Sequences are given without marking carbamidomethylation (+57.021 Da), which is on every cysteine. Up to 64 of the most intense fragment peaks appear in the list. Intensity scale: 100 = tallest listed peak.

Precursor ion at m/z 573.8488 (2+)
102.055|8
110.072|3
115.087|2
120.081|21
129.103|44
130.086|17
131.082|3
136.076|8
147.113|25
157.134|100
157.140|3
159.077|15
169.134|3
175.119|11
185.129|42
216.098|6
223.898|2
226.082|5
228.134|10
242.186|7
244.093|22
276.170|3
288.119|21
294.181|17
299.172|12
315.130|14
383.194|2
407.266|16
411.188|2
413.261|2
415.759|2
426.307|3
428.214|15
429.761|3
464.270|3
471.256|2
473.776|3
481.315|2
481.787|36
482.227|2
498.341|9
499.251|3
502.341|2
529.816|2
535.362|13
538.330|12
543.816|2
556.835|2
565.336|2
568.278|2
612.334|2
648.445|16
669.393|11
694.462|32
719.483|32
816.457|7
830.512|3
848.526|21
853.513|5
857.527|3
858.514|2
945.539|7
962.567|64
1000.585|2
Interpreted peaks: 147.113 is y(1) +K; 294.181 is y(2) +F; 407.266 is y(3) +L; 535.362 is y(4) +K; 648.445 is y(5) +L; 719.483 is y(6) +A; 848.526 is y(7) +E; 962.567 is y(8) +N; 481.787 is y(8)++; 538.330 is y(9)++ +L; 185.129 is b(2) +AL; 299.172 is b(3) +N; 428.214 is b(4) +E; 499.251 is b(5) +A; 612.334 is b(6) +L; 853.513 is b(8) +KL; 1000.585 is b(9) +F; 129.103 is y(1)-H2O; 130.086 is y(1)-NH3; 276.170 is y(2)-H2O; 830.512 is y(7)-H2O; 415.759 is y(7)-H2O++; 945.539 is y(8)-NH3; 529.816 is y(9)-NH3++; 411.188 is b(4)-NH3; 482.227 is b(5)-NH3; 157.134 is a(2); 471.256 is a(5); 565.336 is parent-NH3++; 216.098 is int NE-CO; 226.082 is int NE-H2O; 228.134 is int LN; 242.186 is int LK; 244.093 is int NE; 315.130 is int NEA; 426.307 is int ALKL; 502.341 is int LKLF; 102.055 is imm(E); 120.081 is imm(F)
Assignment: ALNEALKLFK
Assignment confidence: 0.99
Precursor mass error: +1.9 ppm
Explained intensity: 80%
Organism: Homo sapiens
Residues the ladder does not order: none

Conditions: The sample was prepared from Homo sapiens. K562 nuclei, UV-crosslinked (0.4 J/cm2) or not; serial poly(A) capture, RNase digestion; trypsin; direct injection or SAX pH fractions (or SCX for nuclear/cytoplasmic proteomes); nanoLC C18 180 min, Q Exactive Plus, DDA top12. Sample details: strain: K562; material: cytoplasmic fraction; extract: total protein; method: nanoLC-MS/MS Q Exactive Plus, data-dependent; fraction: unfractionated. Proteolysis: trypsin. MS2 fragmentation method: HCD.